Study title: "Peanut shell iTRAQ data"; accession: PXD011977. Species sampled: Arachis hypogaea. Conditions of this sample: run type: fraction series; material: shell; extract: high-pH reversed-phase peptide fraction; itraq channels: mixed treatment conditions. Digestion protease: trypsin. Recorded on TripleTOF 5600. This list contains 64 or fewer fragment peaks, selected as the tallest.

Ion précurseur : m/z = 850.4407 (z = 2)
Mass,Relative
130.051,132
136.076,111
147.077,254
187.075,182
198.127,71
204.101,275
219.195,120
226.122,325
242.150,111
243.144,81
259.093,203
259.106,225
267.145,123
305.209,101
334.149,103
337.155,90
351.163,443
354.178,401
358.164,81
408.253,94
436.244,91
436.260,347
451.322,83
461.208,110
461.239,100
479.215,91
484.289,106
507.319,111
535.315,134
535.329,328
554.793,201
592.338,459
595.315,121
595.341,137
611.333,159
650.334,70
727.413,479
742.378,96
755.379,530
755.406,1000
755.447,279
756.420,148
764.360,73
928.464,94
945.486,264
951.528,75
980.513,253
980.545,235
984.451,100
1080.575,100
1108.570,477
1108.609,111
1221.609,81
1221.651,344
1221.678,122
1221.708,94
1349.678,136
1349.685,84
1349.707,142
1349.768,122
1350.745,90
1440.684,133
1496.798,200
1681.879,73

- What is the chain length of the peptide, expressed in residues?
  The peptide has 12 residues.

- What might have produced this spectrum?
  (+304.21)-MVGYPQQLQFGQ, probability 0.99

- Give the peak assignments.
  130.051 y1-NH3, 136.076 imm(Y), 147.077 y1, 187.075 y2-NH3, 204.101 y2, 242.150 int. QL, 305.209 tag ion, 351.163 y3, 354.178 int. PQQ, 408.253 a1, 436.260 b1, 507.319 a2, 535.315 b2, 592.338 b3, 595.315 int. PQQLQ, 727.413 a4, 755.406 b4, 928.464 y8-NH3, 945.486 y8, 980.513 b6, 1080.575 a7, 1108.570 b7, 1221.651 b8, 1349.707 b9, 1496.798 b10

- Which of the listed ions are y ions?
  y1, y2, y3 and y8.

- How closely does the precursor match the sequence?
  The error is -2.2 ppm relative to the theoretical m/z of 850.4426.